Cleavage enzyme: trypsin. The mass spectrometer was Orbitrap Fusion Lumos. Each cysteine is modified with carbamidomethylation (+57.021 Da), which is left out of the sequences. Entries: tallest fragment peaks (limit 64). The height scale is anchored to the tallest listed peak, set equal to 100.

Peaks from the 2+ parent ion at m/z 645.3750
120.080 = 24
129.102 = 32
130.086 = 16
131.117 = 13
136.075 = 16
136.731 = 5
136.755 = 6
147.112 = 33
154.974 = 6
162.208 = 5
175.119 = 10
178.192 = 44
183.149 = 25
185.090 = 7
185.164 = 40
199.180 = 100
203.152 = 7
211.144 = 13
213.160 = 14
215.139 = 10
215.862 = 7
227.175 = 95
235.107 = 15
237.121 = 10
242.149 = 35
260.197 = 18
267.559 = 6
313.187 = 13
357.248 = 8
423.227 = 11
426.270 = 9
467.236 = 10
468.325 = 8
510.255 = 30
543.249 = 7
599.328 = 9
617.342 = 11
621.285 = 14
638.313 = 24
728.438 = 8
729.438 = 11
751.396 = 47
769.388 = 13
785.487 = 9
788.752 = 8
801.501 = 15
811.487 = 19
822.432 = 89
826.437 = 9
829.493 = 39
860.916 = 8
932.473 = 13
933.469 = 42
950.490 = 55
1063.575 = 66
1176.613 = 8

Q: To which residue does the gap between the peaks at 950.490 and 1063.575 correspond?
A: gap=113.085; residue=leucine or isoleucine (L/I); residue mass=113.084

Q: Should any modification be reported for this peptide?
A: No modification to report.

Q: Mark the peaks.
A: 120.080 (F immonium), 129.102 (y1-H2O), 130.086 (y1-NH3), 147.112 (y1), 199.180 (a2), 227.175 (b2), 235.107 (internal SF), 242.149 (internal LQ), 313.187 (internal LQA), 423.227 (y3), 426.270 (internal LLQA), 467.236 (y8-NH3++), 510.255 (y4), 621.285 (y5-NH3), 638.313 (y5), 751.396 (y6), 822.432 (y7), 932.473 (y8-H2O), 933.469 (y8-NH3), 950.490 (y8), 1063.575 (y9)

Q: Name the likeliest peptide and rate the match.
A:
* LLLQAIQSFEK	99%